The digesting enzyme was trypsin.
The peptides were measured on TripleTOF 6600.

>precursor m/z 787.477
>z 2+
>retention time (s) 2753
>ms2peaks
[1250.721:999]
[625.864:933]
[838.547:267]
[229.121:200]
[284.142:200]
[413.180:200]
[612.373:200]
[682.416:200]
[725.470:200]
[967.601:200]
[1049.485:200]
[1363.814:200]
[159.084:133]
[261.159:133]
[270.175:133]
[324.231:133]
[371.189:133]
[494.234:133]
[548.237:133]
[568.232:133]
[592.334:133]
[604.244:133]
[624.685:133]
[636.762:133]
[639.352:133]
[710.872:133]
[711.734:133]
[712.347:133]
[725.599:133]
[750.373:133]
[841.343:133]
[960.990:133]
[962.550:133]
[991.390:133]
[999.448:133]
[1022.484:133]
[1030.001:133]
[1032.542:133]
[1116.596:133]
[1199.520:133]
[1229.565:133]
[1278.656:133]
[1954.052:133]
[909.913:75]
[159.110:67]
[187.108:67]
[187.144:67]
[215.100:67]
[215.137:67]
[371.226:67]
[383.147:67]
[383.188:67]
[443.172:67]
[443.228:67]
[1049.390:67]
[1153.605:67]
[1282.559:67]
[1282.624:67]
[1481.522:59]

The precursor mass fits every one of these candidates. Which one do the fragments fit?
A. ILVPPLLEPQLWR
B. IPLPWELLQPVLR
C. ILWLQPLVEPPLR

Answer: B
Counting the matched b and y ions gives 0 for A, 9 for B and 0 for C.

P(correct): 0.99
Peak labels: 324.231 [b3], 612.373 [y5], 625.864 [y10^2+], 639.352 [int(PWELL)], 682.416 [y11^2+], 725.470 [y6], 838.547 [y7], 967.601 [y8], 1250.721 [y10], 1363.814 [y11]